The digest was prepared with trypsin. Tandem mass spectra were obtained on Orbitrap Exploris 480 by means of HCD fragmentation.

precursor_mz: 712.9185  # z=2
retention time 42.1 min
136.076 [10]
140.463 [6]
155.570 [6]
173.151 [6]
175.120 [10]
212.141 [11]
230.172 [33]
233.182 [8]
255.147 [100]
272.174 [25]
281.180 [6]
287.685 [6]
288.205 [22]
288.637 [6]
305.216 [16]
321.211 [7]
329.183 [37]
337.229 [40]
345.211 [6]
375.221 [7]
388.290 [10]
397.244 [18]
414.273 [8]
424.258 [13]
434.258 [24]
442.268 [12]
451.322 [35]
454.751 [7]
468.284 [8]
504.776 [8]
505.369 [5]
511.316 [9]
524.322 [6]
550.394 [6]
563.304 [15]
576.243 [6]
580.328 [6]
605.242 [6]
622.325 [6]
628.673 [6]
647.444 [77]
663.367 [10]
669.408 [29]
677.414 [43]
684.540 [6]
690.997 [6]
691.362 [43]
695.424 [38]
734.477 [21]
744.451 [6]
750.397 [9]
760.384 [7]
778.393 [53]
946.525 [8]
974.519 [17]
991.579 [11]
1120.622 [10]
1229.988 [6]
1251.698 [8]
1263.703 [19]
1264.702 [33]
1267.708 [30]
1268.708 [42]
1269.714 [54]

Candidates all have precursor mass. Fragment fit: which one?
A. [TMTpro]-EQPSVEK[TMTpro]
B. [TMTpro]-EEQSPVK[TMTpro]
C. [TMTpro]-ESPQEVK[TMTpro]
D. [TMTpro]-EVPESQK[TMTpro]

B fits best.

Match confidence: 99%
Fragment assignments: {"y1": 451.322, "y2": 550.394, "y3": 647.444, "y4": 734.477, "y6": 991.579, "b1": 434.258, "b2": 563.304, "b3": 691.362, "b4": 778.393, "b6": 974.519, "b4-H2O": 760.384, "a3": 663.367, "a4": 750.397, "a6": 946.525, "intact tag": 305.216}